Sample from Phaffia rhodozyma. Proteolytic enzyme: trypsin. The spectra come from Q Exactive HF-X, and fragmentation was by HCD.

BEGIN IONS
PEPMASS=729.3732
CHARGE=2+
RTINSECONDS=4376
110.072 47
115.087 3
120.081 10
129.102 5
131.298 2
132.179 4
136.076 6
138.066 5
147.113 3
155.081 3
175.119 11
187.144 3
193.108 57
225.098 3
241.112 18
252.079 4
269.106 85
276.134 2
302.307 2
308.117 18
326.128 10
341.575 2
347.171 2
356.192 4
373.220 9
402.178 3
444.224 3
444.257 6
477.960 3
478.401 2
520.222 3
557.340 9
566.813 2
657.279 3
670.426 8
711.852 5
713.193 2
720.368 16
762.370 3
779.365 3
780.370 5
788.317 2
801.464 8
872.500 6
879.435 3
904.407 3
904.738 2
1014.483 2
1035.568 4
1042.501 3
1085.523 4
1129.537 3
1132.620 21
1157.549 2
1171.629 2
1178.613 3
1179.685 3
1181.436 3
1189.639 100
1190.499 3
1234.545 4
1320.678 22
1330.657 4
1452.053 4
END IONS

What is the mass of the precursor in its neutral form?
That works out to 1456.732 Da: (m/z − 1.00728) × 2.

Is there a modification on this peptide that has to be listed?
No, none.

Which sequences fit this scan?
1. HMGPYAMILAPTR: 99%

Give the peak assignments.
- y(1), 175.12
- y(3), 373.22
- y(4), 444.26
- y(5), 557.34
- y(6), 670.43
- y(7), 801.46
- y(8), 872.50
- y(9), 1035.57
- y(10), 1132.62
- y(10)(2+), 566.81
- y(11), 1189.64
- y(12), 1320.68
- b(2), 269.11
- b(3), 326.13
- b(6), 657.28
- b(7), 788.32
- b(9), 1014.48
- b(10), 1085.52
- y(3)-NH3, 356.19
- y(11)-H2O, 1171.63
- b(3)-H2O, 308.12
- a(2), 241.11
- precursor-H2O(2+), 720.37
- GP internal, 155.08
- immonium H, 110.07
- immonium Y, 136.08

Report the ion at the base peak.
The annotation at m/z 1189.639 is y(11), which stands for the last 11 residues (GPYAMILAPTR), charge 1+.

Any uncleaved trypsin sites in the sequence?
No.

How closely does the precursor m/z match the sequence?
The calculated m/z equals 729.3732; accordingly, the error equals 0.0 ppm.